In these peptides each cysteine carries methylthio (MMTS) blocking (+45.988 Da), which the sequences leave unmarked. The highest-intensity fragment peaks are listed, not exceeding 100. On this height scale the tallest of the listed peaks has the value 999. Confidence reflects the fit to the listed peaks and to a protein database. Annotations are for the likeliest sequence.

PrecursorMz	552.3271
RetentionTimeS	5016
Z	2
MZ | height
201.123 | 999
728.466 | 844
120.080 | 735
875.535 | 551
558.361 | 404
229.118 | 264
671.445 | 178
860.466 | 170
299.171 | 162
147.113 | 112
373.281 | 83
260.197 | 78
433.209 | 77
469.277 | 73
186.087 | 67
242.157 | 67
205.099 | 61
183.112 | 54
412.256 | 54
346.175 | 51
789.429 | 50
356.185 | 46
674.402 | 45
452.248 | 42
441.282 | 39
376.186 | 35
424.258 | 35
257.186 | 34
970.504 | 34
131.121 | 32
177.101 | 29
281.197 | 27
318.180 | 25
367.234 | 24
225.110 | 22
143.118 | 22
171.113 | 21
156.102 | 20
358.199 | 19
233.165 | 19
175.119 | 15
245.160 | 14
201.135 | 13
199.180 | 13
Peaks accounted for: [(147.113, "y1 +K"), (260.197, "y2 +I"), (373.281, "y3 +L"), (558.361, "y5 +GQ"), (671.445, "y6 +I"), (728.466, "y7 +G"), (875.535, "y8 +F"), (229.118, "b2 +DL"), (376.186, "b3 +F"), (433.209, "b4 +G"), (201.123, "a2"), (143.118, "int GI-CO"), (171.113, "int GI"), (186.087, "int GQ"), (299.171, "int IGQ"), (318.180, "int LFG"), (412.256, "int IGQL"), (120.080, "F immonium")]
Peptide candidates:
1. DLFGIGQLIK (prob. 99%)
Molecular formula: C52H86N12O14; Monoisotopic mass: 1102.6386 Da; Precursor mass error: +0.9 ppm; Matched intensity: 82%; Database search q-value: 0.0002; Observed mass: 1102.640 Da

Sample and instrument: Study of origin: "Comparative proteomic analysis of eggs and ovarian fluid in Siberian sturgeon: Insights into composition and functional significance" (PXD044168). The sample comes from Acipenser baerii. Protein digestion was performed with trypsin. Instrument: Orbitrap Exploris 480.